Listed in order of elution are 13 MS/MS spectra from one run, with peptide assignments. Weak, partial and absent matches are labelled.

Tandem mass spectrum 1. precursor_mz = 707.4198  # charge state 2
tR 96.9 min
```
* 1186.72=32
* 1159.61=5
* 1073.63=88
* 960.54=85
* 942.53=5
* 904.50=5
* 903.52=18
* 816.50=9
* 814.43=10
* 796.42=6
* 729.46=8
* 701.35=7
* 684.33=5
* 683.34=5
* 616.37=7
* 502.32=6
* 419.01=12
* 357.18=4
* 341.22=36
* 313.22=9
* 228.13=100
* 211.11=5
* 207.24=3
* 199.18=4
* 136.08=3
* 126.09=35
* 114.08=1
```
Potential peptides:
1. NILLKGPTGSGKTK - doubtful, 35%
Matched peaks:
960.54	y10
1073.63	y11
1186.72	y12
228.13	b2
341.22	b3
814.43	y9-18
942.53	y10-18
211.11	b2-17
313.22	a3

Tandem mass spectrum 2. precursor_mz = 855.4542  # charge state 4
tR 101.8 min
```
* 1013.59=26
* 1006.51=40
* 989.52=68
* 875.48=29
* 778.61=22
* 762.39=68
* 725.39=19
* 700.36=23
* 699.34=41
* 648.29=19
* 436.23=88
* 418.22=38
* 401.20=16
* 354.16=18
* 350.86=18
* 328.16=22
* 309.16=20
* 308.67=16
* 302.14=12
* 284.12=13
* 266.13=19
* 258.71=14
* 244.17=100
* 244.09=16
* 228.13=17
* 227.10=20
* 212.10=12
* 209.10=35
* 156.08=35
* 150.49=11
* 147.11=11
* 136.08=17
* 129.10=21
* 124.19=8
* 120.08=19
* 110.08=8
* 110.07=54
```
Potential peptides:
1. HQK[+42.0106]PTQLNPEGGILETEAAIHVSNVQLLDPK - tentative, 40%
Matched peaks:
147.11	y1
244.17	y2
266.13	b2
436.23	b3
762.39	b6
875.48	b7
989.52	b8
129.10	y1-18
418.22	b3-18
308.67	b5-18^2
212.10	internal NP
227.10	internal PE
228.13	internal LN
244.09	internal EGG
284.12	internal PEG
110.07	immonium H

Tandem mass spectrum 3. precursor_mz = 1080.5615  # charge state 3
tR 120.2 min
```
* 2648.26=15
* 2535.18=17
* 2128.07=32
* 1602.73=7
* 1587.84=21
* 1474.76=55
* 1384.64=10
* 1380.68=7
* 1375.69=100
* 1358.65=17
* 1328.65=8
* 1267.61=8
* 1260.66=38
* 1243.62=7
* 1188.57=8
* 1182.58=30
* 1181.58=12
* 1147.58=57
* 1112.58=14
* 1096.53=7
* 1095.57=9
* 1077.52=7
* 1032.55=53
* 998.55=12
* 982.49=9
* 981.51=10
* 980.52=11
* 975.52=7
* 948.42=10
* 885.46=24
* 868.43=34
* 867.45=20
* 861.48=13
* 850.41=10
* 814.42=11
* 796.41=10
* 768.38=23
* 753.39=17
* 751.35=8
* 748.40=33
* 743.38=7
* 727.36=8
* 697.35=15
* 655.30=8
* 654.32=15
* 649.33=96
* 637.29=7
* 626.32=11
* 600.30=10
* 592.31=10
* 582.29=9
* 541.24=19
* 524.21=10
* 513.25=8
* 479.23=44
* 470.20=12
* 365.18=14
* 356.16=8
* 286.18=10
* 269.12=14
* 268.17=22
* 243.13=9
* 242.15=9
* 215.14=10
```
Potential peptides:
1. VSVLQTDAAINPGNSGGALVDIN[+0.9840]GNLVGINSMK - confident, 99%
Matched peaks:
365.18	y3
479.23	y4
592.31	y5
649.33	y6
748.40	y7
861.48	y8
975.52	y9
1032.55	y10
1147.58	y11
1260.66	y12
1375.69	y13
1474.76	y14
1587.84	y15
2128.07	y22
286.18	b3
814.42	b8
885.46	b9
998.55	b10
1112.58	b11
1243.62	y12-17
1358.65	y13-17
268.17	b3-18
796.41	b8-18
867.45	b9-18
868.43	b9-17
981.51	b10-17
1095.57	b11-17
242.15	internal LQ
269.12	internal NPG
356.16	internal PGNS
470.20	internal PGNSGG

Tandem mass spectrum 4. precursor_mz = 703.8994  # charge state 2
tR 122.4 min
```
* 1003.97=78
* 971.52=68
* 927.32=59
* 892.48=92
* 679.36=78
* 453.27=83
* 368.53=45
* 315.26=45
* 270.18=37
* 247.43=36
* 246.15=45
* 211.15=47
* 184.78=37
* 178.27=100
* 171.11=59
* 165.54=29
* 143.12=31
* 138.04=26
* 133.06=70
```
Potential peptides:
1. GLVPIIEPEVNIN - leaning, 70%
Matched peaks:
133.06	y1
246.15	y2
171.11	b2
270.18	b3
143.12	a2
453.27	internal PIIE
679.36	internal PIIEPE

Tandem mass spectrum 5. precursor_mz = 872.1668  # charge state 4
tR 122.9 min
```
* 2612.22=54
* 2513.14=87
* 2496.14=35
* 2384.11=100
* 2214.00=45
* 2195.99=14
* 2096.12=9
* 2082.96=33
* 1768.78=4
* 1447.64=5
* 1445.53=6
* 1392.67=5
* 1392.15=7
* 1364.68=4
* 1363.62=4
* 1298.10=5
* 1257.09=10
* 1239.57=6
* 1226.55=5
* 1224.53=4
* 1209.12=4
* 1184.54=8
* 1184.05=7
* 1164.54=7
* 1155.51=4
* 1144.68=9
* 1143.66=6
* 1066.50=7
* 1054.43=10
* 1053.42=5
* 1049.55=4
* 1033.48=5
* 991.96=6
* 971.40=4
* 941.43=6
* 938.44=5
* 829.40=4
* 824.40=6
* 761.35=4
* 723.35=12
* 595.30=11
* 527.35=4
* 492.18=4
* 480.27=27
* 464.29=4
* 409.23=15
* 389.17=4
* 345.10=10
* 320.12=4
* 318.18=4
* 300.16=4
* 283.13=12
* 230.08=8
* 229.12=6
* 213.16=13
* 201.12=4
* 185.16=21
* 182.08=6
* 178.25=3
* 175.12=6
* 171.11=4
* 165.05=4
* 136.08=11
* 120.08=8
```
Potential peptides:
1. VLNDDFGLVEGLMTTIH[+57.0215]AYTGDQNTQDAPHR - tentative, 55%
2. VLNDDFGLVEGLMTTIHAYTGD[+57.0215]QNTQDAPHR - doubtful, 10%
Matched peaks, taking the likeliest candidate:
175.12	y1
409.23	y3
480.27	y4
595.30	y5
723.35	y6
824.40	y7
938.44	y8
1066.50	y9
2082.96	y18
2214.00	y19
2384.11	y21
2513.14	y22
1257.09	y22^2
2612.22	y23
213.16	b2
761.35	b7
1033.48	y18-17^2
2195.99	y19-18
1184.05	y21-17^2
2496.14	y22-17
1298.10	y23-17^2
185.16	a2
171.11	internal GL
201.12	internal VE-28
229.12	internal VE
230.08	internal ND
300.16	internal EGL
318.18	internal FGL
320.12	internal DFG
345.10	internal NDD
120.08	immonium F
136.08	immonium Y

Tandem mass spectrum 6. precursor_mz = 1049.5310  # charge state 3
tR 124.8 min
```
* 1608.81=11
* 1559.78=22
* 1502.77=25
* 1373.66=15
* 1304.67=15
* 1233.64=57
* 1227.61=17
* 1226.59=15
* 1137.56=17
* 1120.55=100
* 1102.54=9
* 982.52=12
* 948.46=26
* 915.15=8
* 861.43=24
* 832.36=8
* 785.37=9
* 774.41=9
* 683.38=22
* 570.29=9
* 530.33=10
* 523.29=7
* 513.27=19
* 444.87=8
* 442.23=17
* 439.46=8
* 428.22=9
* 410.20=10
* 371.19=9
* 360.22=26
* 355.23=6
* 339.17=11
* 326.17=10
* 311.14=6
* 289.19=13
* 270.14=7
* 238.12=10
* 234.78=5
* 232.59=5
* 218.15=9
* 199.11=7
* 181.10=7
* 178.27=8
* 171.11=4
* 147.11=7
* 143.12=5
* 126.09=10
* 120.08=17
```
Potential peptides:
1. AAEK[+42.0106]AGIEGLDEFLTGPTAIATSSEDAVAAAK - leaning, 80%
2. [+42.0106]-AAEKAGIEGLDEFLTGPTAIATSSEDAVAAAK - doubtful, 10%
Matched peaks, taking the likeliest candidate:
147.11	y1
218.15	y2
289.19	y3
360.22	y4
530.33	y6
774.41	y8
861.43	y9
948.46	y10
1120.55	y12
1233.64	y13
1304.67	y14
1502.77	y16
1559.78	y17
442.23	b4
513.27	b5
570.29	b6
683.38	b7
982.52	b10
1226.59	b12
1373.66	b13
1102.54	y12-18
171.11	internal GI
181.10	internal PT-18
199.11	internal PT
270.14	internal PTA
371.19	internal AEK[+42.0106]
428.22	internal EK[+42.0106]AG
120.08	immonium F
126.09	immonium K(ac)-17
143.12	immonium K(ac)
1227.61	b12 13C

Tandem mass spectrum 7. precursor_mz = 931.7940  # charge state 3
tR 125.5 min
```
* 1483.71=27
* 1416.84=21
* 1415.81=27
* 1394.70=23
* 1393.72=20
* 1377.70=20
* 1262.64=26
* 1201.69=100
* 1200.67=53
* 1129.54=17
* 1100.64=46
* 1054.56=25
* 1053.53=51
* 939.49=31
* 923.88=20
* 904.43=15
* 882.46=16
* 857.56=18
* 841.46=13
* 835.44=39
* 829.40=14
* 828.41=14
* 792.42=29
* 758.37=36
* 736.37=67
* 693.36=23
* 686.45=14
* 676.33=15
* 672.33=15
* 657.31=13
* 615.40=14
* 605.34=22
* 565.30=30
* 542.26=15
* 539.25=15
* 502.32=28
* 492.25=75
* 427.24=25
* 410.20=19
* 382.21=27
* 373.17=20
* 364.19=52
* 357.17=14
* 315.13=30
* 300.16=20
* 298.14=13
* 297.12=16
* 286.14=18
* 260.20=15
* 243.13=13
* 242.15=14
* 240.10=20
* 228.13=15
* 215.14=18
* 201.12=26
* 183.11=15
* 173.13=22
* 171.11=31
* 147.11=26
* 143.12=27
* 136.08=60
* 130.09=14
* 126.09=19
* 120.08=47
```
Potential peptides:
1. SLYLYGEDTGIVDSNINFVQAAFEK - fairly confident, 90%
Matched peaks:
147.11	y1
565.30	y5
693.36	y6
792.42	y7
939.49	y8
1053.53	y9
201.12	b2
364.19	b3
130.09	y1-17
676.33	y6-17
1262.64	y11-18
183.11	b2-18
173.13	a2
120.08	immonium F
136.08	immonium Y

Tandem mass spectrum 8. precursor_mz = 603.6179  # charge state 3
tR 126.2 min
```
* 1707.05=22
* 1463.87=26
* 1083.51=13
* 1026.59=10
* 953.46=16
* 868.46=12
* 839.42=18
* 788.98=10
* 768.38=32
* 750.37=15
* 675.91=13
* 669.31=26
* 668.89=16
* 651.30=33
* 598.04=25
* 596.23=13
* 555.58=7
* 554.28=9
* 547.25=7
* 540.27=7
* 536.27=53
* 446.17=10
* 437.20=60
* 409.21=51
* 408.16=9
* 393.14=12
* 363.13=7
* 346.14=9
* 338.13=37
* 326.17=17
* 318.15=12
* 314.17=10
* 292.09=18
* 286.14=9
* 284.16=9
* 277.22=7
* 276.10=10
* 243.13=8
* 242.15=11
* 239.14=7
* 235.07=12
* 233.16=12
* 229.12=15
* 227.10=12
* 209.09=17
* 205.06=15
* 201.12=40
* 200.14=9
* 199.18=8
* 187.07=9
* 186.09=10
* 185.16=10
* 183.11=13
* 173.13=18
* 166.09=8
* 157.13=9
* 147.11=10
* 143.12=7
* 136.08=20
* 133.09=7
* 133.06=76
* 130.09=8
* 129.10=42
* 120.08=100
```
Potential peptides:
1. EPEVVDVANFLTSM[+15.9949]GAN - confident, 99%
Matched peaks:
133.06	y1
408.16	y4
596.23	y6
227.10	b2
554.28	b5
669.31	b6
768.38	b7
839.42	b8
953.46	b9
186.09	y2-18
187.07	y2-17
209.09	b2-18
338.13	b3-18
437.20	b4-18
536.27	b5-18
651.30	b6-18
750.37	b7-18
1083.51	b10-17
201.12	internal EV-28
205.06	internal M[+15.9949]G
229.12	internal EV
235.07	internal SM[+15.9949]
276.10	internal M[+15.9949]GA
286.14	internal DVA
292.09	internal SM[+15.9949]G
314.17	internal VVD
326.17	internal PEV
393.14	internal TSM[+15.9949]G
540.27	internal PEVVD
120.08	immonium F

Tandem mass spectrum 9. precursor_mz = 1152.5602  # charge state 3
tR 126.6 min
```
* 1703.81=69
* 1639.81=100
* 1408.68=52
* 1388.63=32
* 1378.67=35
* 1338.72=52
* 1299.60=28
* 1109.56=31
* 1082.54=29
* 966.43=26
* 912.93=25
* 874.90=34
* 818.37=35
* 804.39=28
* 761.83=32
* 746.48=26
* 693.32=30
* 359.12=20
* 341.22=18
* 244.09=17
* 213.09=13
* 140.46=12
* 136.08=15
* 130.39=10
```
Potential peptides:
1. VQILDENGNVVN[+0.9840]EDLVPDLTDEQLVELM[+15.9949]ER - doubtful, 35%
2. VQILDEN[+0.9840]GNVVNEDLVPDLTDEQLVELM[+15.9949]ER - doubtful, 15%
Matched peaks, taking the likeliest candidate:
693.32	y5
1378.67	y11
1703.81	y14
341.22	b3
1082.54	b10
1639.81	y14-64
1408.68	b13-17

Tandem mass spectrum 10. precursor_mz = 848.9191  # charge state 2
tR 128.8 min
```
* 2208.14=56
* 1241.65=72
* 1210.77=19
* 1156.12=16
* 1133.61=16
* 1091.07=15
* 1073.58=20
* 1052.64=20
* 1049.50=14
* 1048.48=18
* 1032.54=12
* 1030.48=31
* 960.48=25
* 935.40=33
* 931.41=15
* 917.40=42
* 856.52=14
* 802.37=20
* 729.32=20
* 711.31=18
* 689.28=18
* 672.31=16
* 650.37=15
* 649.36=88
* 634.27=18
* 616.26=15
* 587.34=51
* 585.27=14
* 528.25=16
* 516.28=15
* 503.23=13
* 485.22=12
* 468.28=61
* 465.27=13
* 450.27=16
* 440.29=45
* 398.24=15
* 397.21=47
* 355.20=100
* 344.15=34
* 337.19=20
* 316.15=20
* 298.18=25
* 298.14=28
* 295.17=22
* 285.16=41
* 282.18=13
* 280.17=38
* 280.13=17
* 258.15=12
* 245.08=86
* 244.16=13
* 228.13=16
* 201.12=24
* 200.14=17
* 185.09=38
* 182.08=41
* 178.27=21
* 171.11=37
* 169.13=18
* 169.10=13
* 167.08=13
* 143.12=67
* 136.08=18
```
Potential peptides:
1. EVSVMGSGMGIPSIGIY - fairly confident, 90%
Matched peaks:
182.08	y1
295.17	y2
465.27	y4
649.36	y6
316.15	b3
935.40	b10
1048.48	b11
298.14	b3-18
397.21	b4-18
528.25	b5-18
585.27	b6-18
672.31	b7-18
729.32	b8-18
201.12	a2
258.15	internal SIG
280.17	internal IPS-18
298.18	internal IPS
355.20	internal GIPS
468.28	internal PSIGI
136.08	immonium Y

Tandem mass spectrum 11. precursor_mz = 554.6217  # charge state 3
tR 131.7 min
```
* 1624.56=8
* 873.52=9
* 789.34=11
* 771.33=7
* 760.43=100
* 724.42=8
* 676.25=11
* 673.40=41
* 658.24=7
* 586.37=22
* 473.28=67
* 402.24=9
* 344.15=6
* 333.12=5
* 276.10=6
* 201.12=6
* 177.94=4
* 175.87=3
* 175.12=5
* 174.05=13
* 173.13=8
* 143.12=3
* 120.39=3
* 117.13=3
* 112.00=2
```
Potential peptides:
1. GW[+31.9898]GIDDLLSSIANIR - fairly confident, 90%
Matched peaks:
175.12	y1
402.24	y3
473.28	y4
586.37	y5
673.40	y6
760.43	y7
873.52	y8
276.10	b2
333.12	b3
676.25	b6
789.34	b7
658.24	b6-18
771.33	b7-18
173.13	internal LS-28
201.12	internal LS
344.15	internal IDD

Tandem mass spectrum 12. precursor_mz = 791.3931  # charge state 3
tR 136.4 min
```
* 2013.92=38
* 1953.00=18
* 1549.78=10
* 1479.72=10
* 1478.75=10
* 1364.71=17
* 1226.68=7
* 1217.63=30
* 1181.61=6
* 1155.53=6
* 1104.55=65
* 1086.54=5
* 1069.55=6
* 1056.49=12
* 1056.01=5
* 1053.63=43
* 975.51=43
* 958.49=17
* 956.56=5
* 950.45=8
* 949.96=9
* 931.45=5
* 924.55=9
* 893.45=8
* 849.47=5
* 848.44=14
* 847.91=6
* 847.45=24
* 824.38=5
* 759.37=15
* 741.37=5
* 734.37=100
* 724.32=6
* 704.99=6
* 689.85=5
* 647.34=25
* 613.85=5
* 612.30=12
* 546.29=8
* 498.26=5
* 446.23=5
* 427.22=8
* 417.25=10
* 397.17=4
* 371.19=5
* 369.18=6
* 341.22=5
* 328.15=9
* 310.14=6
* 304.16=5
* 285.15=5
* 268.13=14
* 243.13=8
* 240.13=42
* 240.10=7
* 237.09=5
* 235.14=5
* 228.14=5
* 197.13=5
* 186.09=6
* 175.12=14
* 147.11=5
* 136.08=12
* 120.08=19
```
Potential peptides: unidentified

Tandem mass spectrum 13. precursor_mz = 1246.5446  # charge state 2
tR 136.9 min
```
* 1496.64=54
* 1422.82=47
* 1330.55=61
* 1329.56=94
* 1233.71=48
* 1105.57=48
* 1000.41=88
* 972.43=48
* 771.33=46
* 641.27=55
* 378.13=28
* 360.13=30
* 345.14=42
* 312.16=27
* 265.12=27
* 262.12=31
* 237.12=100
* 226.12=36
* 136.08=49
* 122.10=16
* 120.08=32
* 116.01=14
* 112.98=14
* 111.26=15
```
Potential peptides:
1. MPMPQWGGDLSELNFDDITYY - tentative, 60%
Matched peaks:
345.14	y2
771.33	b6
1000.41	b9
1329.56	b12
378.13	internal FDD
120.08	immonium F
136.08	immonium Y

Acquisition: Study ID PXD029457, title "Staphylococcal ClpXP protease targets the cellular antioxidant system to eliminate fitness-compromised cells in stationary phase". The biological material was derived from Staphylococcus aureus. Enzyme: trypsin. The spectra were recorded on Orbitrap Fusion Lumos.